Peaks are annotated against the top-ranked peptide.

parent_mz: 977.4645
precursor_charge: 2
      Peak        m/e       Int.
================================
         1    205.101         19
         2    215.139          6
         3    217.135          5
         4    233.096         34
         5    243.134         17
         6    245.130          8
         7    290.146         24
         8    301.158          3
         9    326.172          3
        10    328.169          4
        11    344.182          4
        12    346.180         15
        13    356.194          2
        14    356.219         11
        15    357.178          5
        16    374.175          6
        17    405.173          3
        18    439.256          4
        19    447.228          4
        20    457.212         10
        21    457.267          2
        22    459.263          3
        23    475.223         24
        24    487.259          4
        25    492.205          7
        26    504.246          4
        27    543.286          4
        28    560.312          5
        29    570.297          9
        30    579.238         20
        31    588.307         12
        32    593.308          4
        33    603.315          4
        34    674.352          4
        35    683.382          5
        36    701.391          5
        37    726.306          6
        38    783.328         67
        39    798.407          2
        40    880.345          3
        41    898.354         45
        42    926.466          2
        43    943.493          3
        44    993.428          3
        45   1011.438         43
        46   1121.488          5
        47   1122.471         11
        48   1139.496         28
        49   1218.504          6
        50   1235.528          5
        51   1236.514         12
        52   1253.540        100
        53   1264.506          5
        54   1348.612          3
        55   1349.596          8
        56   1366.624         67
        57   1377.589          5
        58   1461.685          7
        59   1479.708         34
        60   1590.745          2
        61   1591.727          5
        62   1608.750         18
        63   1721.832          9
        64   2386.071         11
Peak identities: a2 205.101 | int(LE-CO) 215.139 | b2 233.096 | int(LE) 243.134 | y2 290.146 | b3-H2O 328.169 | b3 346.180 | int(LNQ) 356.194 | int(LEL) 356.219 | int(QLD) 357.178 | int(MLE) 374.175 | y3 405.173 | a4 447.228 | b4-H2O 457.212 | b4 475.223 | int(MLEL) 487.259 | y4 492.205 | a5 560.312 | b5-H2O 570.297 | y5 579.238 | b5 588.307 | b6-H2O 683.382 | b6 701.391 | y6 726.306 | y7 783.328 | b7-NH3 798.407 | y8-H2O 880.345 | y8 898.354 | b8-NH3 926.466 | b8 943.493 | y9-H2O 993.428 | y9 1011.438 | y10-H2O 1121.488 | y10-NH3 1122.471 | y10 1139.496 | y11-H2O 1235.528 | y11-NH3 1236.514 | y11 1253.540 | y12-H2O 1348.612 | y12-NH3 1349.596 | y12 1366.624 | y13 1479.708 | y14-H2O 1590.745 | y14-NH3 1591.727 | y14 1608.750 | y15 1721.832
Best candidate: TMLELLNQLDGFSSDDR
Est. probability: 99%
Modifications: none
Formula: C82H132N22O31S
Error: -0.3 ppm
Explained intensity: 89%
Cleavages seen: 14 of 16
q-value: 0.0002
Source protein: 26S proteasome regulatory subunit 6A (RPT5, P33297)
Protein positions: 304-320
Protein's organism: Saccharomyces cerevisiae
Precursor neutral mass: 1952.914 Da
Order not shown by the fragments: T1-M2, D16-R17

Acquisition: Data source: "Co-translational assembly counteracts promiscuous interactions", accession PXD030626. Sample organism: Saccharomyces cerevisiae. The sample: material: affinity pull-down eluate. Digestion: trypsin. Instrument: Orbitrap Fusion Lumos. Note that fragments of known charge are reported as if singly charged.